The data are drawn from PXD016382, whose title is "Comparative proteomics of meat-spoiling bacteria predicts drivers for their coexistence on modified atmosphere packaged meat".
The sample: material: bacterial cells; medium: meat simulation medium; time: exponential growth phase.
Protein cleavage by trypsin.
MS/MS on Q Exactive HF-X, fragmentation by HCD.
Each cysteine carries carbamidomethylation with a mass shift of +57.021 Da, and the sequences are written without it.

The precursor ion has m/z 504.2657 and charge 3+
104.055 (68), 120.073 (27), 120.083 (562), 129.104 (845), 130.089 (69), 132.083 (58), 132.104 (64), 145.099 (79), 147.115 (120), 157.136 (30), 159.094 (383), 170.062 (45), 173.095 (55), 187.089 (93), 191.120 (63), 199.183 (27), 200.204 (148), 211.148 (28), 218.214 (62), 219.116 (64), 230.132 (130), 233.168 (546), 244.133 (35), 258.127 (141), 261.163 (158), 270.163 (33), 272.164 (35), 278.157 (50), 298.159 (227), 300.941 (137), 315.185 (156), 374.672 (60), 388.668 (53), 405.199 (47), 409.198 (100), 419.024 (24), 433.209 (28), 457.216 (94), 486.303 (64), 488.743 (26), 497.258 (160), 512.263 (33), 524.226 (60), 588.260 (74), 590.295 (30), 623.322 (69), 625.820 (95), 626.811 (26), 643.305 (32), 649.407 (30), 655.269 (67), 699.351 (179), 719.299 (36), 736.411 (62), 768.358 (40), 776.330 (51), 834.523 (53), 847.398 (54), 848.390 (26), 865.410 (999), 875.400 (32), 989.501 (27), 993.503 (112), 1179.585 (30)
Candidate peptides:
* IFAWKPLMDMMK | 0.99
Calculated monoisotopic mass: 1509.7546 Da
Error: +13.6 ppm
Matched intensity: 76%
Source protein: ATP synthase subunit b (atpF, A0A2X0QP91)
Location: 35-46
Protein's organism: Brochothrix thermosphacta
Measured neutral mass: 1509.775 Da
Stretches of unproven order: none
Ions assigned: imm M (104.06), imm F (120.08), y(1)-18 (129.10), y(1)-17 (130.09), y(1) (147.12), imm W (159.09), internal FA-28 (191.12), internal PL (211.15), internal FA (219.12), internal AW-28 (230.13), a(2) (233.17), internal AW (258.13), b(2) (261.16), y(2) (278.16), b(5)-17^2+ (315.19), internal FAW (405.20), y(3) (409.20), y(7)^2+ (433.21), internal PLMD (457.22), y(8)-17^2+ (488.74), y(8)^2+ (497.26), y(4) (524.23), internal PLMDM (588.26), y(9)^2+ (590.30), y(10)^2+ (625.82), y(5) (655.27), y(11)^2+ (699.35), internal PLMDMM (719.30), y(6) (768.36), y(7)-18 (847.40), y(7)-17 (848.39), y(7) (865.41), y(8) (993.50), y(9) (1179.59)